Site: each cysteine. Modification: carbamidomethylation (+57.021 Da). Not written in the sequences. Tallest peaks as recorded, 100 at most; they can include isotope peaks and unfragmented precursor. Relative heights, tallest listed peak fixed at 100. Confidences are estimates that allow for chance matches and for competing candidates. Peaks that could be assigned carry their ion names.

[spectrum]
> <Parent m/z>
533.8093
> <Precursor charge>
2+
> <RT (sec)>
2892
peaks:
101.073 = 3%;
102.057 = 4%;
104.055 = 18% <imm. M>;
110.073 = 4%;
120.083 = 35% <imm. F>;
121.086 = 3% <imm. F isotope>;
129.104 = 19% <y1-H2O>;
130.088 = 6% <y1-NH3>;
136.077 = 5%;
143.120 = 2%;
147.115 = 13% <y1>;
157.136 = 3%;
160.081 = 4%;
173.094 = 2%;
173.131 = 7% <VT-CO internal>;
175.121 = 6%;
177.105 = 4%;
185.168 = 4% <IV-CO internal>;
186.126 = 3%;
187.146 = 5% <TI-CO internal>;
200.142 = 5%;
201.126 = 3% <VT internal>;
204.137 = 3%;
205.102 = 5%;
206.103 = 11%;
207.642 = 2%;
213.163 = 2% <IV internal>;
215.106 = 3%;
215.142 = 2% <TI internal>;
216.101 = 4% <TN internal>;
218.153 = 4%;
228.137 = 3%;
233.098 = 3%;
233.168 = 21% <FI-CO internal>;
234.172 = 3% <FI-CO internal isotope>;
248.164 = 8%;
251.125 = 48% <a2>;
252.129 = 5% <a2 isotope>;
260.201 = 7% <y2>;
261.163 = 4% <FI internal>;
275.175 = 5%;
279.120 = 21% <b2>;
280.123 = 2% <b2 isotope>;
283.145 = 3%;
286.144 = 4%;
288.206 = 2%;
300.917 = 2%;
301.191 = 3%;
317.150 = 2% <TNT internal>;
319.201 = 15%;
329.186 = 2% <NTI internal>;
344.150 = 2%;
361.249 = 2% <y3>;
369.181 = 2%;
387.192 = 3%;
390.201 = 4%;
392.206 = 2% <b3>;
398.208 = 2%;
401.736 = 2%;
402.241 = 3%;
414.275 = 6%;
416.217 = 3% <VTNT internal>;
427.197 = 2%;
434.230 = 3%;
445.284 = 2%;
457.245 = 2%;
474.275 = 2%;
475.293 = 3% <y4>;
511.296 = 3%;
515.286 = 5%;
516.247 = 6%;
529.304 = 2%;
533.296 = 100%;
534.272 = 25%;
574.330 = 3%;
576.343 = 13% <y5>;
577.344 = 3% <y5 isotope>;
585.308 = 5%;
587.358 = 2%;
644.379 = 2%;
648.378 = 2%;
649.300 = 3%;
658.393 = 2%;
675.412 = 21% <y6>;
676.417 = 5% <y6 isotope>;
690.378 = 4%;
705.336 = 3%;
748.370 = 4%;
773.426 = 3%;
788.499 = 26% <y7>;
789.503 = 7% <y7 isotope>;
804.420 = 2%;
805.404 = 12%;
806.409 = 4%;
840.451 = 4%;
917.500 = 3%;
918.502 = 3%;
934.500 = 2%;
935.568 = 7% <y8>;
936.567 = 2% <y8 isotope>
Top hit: MFIVTNTIK
P(correct): 99%
Next best: none close
Modifications: none | Formula: C49H83N11O13S | Matched intensity: 48% | Bonds covered: 8 of 8 | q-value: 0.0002 | Protein: Antibiotic biosynthesis monooxygenase (RAK27_12925, A0AAW9JS12) | Species: Carnobacterium maltaromaticum | Measured neutral mass: 1065.604 Da

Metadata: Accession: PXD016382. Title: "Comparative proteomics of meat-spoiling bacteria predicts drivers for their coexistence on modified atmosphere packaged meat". Conditions of this sample: material: bacterial cells; medium: meat simulation medium; time: exponential growth phase. Digestion protease: trypsin. The instrument was Q Exactive HF-X, and the fragmentation method was HCD.